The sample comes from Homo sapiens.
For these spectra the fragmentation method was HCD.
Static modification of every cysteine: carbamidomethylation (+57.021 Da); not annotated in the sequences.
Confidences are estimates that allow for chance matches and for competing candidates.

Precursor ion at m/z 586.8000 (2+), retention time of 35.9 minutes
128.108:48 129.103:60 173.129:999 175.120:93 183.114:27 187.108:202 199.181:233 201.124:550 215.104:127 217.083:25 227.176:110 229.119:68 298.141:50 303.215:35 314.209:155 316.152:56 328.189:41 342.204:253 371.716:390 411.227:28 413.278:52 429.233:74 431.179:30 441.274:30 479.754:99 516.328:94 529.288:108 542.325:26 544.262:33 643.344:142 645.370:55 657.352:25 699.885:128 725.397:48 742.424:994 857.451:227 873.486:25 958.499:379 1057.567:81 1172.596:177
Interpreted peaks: 175.120 is y1 | 303.215 is y2 | 516.328 is y4 | 645.370 is y5 | 742.424 is y6 | 371.716 is y6²⁺ | 857.451 is y7 | 429.233 is y7²⁺ | 958.499 is y8 | 479.754 is y8²⁺ | 1057.567 is y9 | 529.288 is y9²⁺ | 215.104 is b2 | 316.152 is b3 | 431.179 is b4 | 725.397 is y6-NH3 | 298.141 is b3-H2O | 187.108 is a2 | 1172.596 is parent | 173.129 is int. VT-CO | 183.114 is int. VT-H2O | 201.124 is int. VT | 217.083 is int. TD
Candidate: DVTDPENVKR
Estimated confidence: 0.99
PTMs: none | Calculated monoisotopic mass: 1171.5833 Da | Precursor error: +1.8 ppm | Explained intensity: 77% | Bond coverage: 8 of 9 | Neutral mass: 1171.585 Da | Order taken from the database: N7-V8